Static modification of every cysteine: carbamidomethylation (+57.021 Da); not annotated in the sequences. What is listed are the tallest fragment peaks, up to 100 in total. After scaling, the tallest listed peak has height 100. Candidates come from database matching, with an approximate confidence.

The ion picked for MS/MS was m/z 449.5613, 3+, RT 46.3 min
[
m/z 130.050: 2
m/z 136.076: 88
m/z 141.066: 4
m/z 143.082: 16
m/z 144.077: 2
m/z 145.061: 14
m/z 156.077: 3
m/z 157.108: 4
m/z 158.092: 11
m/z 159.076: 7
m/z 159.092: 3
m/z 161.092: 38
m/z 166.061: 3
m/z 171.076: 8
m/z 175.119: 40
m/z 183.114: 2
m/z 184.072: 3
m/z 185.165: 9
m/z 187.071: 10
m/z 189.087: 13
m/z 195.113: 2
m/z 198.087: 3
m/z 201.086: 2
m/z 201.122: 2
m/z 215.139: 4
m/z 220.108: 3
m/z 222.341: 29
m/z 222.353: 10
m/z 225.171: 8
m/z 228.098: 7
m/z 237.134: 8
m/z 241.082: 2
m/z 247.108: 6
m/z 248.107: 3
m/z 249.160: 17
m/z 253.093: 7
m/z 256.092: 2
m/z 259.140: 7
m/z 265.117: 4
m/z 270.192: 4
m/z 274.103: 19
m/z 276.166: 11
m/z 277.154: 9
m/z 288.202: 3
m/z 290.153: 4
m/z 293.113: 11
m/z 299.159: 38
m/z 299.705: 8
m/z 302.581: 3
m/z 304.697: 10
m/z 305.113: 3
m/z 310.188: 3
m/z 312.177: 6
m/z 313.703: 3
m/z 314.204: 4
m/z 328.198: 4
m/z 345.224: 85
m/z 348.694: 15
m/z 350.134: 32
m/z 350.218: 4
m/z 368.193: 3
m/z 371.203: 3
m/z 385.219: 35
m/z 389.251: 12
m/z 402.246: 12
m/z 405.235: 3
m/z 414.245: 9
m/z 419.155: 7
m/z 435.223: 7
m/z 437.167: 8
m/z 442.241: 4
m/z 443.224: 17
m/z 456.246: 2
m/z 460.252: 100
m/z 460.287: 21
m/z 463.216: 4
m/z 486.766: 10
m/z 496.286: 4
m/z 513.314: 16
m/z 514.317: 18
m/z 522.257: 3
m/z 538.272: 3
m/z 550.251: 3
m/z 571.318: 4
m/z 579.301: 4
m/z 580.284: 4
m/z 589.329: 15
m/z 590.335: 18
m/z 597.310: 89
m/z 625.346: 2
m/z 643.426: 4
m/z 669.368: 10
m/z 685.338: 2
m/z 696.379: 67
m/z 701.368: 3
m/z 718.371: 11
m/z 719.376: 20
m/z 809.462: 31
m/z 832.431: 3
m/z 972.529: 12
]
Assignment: TSGEYLVHN(deam)GIR, 99%
Modified residues: deamidation on N9
Formula: C58H91N17O20
Precursor mass error: -0.4 ppm
Share of listed intensity explained: 66%
Cleavages seen: 9 of 11
Protein match: 2,3-bisphosphoglycerate-independent phosphoglycerate mutase (KK1_036212, A0A151RIP9)
Position in protein: 293-304
Species: Cajanus cajan
Neutral mass: 1345.662 Da
Residues the ladder does not order: T1-S2, G3-E4
Peaks accounted for: 460.252 y4+, 597.310 y5+, 136.076 immonium Y, 345.224 y3+, 696.379 y6+, 175.119 y1+, 161.092 a2+, 299.159 y5++, 350.134 int. GEY, 809.462 y7+, 274.103 int. SGE, 249.160 int. YL-CO, 443.224 y4-NH3+, 348.694 y6++, 145.061 int. SG, 189.087 b2+, 972.529 y8+, 293.113 int. EY, 158.092 y1-NH3+, 187.071 int. GE, 486.766 y8++, 277.154 int. YL, 237.134 int. VH, 437.167 int. SGEY, 171.076 b2-H2O+, 228.098 b3-H2O+, 159.076 int. GE-CO, 253.093 int. HN(deam), 265.117 int. EY-CO, 442.241 y4-H2O+, 463.216 int. GEYL, 328.198 y3-NH3+, 580.284 y5-NH3+, 270.192 y2-H2O+, 157.108 y1-H2O+, 350.218 int. LVH, 405.235 y7++, 288.202 y2+, 256.092 int. SGE-H2O

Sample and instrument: Organism(s): Cajanus cajan. Sample conditions: material: leaf. The peptides result from digestion with trypsin. Spectrometer: Q Exactive HF.